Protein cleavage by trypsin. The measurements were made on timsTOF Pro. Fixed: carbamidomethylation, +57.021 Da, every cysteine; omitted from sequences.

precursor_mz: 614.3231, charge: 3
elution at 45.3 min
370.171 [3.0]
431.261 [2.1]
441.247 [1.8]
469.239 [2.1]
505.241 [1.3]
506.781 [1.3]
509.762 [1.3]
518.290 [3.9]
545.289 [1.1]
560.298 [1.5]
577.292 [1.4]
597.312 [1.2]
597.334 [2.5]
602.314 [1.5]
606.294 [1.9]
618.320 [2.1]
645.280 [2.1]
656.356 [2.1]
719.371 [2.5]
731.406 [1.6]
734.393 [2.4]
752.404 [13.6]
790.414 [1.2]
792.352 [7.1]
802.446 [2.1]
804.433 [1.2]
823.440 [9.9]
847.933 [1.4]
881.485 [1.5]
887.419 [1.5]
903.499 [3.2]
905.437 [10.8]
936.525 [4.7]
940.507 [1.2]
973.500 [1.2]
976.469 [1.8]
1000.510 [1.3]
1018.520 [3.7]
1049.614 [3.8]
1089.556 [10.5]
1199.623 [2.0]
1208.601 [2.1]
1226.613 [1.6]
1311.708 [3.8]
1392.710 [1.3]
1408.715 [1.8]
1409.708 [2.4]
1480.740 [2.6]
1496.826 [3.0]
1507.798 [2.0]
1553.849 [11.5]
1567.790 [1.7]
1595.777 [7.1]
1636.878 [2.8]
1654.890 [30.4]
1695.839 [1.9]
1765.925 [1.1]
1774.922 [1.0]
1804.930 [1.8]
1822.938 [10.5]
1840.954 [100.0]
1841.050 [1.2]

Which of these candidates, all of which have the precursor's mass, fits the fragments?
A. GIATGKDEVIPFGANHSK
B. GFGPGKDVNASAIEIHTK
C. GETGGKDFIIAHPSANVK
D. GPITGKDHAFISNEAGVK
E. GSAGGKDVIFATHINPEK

C, i.e. GETGGKDFIIAHPSANVK. Count the b and y ions that match: 1 for A, 3 for B, 21 for C, 2 for D and 1 for E.

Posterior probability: 0.99
Interpreted peaks:
370.171	int PSAN
431.261	y4
469.239	int PSANV
509.762	b10²⁺
518.290	y5
545.289	b11²⁺
597.334	y6-H2O
645.280	b7
656.356	y12²⁺
734.393	y7-H2O
752.404	y7
792.352	b8
823.440	y8
847.933	b17²⁺
887.419	b9-H2O
905.437	b9
936.525	y9
1000.510	b10-H2O
1018.520	b10
1049.614	y10
1089.556	b11
1208.601	b12-H2O
1226.613	b12
1311.708	y12
1496.826	y14
1553.849	y15
1567.790	a16
1595.777	b16
1636.878	y16-H2O
1654.890	y16
1765.925	y17-H2O
1840.954	parent